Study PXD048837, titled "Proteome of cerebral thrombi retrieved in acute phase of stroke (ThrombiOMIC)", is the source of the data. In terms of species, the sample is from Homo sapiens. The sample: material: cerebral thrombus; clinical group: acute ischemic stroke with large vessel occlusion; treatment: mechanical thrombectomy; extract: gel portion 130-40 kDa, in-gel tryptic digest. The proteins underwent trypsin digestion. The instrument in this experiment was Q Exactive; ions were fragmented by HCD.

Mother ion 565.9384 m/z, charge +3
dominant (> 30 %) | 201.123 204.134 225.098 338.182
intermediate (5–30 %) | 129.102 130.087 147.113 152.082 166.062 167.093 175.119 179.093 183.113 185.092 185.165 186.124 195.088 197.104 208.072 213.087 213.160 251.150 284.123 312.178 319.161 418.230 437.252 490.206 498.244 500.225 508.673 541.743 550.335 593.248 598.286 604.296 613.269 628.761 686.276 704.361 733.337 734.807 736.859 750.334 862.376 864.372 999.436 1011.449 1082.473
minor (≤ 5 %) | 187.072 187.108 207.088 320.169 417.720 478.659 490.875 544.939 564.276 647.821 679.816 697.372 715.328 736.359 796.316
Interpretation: SHLVIM(+15.99)HEEGEVDGK
Chance of being right: 0.99
Mods: oxidation on M6
Elemental formula: C71H114N20O26S
Monoisotopic mass: 1694.7934 Da
Share of listed intensity explained: 59%
Bonds covered: 12 of 14
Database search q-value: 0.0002
Precursor neutral mass: 1694.793 Da
Specificity: one end was not made by the enzyme
Fragment ions:
y1-H2O	129.10
y1-NH3	130.09
y1	147.11
int LV-CO	185.17
y2-H2O	186.12
int EG	187.07
y2-NH3	187.11
a2	197.10
y2	204.13
b2-H2O	207.09
int LV	213.16
b2	225.10
int HL	251.15
y3	319.16
b3-H2O	320.17
b3	338.18
b7²⁺	417.72
y4	418.23
b4	437.25
y9²⁺	500.23
b5	550.34
y6	604.30
y12-CH4SO²⁺	647.82
y12²⁺	679.82
b6	697.37
y13-CH4SO²⁺	704.36
y7-H2O	715.33
y7	733.34
y13²⁺	736.36
y13²⁺ M+1	736.86
y8	862.38
y9	999.44
y10-CH4SO	1082.47